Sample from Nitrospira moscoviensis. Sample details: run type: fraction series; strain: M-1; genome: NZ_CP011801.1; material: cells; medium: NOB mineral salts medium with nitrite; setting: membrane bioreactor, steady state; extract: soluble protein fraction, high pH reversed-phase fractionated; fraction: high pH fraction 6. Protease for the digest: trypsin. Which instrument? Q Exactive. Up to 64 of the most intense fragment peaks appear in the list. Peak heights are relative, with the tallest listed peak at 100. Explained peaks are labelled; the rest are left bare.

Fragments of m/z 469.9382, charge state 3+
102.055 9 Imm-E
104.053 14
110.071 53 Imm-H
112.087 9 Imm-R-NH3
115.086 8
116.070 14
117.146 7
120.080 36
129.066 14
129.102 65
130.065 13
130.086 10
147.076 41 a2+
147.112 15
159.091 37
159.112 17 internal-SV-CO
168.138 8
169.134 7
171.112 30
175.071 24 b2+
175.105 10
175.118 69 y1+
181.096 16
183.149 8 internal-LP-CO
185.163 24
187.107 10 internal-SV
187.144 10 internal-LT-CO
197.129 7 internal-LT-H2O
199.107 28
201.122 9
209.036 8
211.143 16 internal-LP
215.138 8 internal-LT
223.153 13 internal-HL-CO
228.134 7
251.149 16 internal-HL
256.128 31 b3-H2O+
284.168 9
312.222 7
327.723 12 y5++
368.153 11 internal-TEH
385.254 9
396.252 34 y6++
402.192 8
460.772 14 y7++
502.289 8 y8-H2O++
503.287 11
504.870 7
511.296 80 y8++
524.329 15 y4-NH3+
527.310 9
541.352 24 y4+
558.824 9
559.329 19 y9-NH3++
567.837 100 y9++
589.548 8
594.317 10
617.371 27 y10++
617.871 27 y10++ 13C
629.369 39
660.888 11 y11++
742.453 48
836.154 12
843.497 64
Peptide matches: {"SSVLTEHLPIRR": "confident, 99%"}
Mods: none; Monoisotopic mass: 1406.7994 Da; Precursor mass error: -4.7 ppm; Share of listed intensity explained: 53%; Bond coverage: 9 of 11; Protein's organism: Nitrospira moscoviensis; Neutral mass: 1406.793 Da; Residues whose order the peaks leave open: P9-R11